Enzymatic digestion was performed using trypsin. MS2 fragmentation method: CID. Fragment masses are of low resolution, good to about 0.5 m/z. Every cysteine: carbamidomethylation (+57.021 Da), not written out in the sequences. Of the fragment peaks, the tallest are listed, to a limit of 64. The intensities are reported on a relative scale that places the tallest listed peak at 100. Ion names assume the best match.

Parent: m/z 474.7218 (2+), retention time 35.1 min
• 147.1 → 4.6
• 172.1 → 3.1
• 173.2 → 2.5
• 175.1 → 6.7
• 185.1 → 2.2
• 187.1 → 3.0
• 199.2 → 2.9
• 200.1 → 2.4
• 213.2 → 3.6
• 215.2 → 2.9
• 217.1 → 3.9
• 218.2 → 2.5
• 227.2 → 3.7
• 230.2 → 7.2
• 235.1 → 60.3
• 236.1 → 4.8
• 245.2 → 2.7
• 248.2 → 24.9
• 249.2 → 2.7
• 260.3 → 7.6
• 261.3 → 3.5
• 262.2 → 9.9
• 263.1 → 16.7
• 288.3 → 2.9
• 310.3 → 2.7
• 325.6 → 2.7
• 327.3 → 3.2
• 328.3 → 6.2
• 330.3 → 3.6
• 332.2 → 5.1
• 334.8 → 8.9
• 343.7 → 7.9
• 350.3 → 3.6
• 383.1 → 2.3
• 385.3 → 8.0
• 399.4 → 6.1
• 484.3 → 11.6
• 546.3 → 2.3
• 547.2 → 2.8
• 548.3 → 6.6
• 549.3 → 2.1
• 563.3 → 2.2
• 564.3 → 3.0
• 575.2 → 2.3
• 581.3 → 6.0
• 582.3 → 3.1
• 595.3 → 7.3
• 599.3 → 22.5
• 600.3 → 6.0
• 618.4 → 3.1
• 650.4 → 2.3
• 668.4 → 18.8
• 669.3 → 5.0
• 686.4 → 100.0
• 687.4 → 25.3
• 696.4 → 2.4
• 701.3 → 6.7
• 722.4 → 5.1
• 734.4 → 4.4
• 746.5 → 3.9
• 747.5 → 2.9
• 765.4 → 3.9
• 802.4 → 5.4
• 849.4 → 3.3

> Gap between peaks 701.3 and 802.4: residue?
The spacing comes out at 101.1. That corresponds to threonine (T), residue mass 101.0.

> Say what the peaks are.
147.1 y1 +K, 248.2 y2 +T, 385.3 y3 +H, 484.3 y4 +V, 599.3 y5 +D, 686.4 y6 +S, 263.1 b2 +DF, 350.3 b3 +S, 564.3 b5 +DV, 701.3 b6 +H, 802.4 b7 +T, 230.2 y2-H2O, 581.3 y5-H2O, 668.4 y6-H2O, 334.8 y6-H2O++, 245.2 b2-H2O, 332.2 b3-H2O, 546.3 b5-H2O, 235.1 a2, 600.3 y5 13C, 687.4 y6 13C

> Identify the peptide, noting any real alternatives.
1) DFSDVHTK, 90%

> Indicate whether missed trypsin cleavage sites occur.
None were missed.

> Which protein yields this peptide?
Hypothetical metallo hydrolase (Bd2858, Q6MJC3, Bdellovibrio bacteriovorus), residues 258 to 265.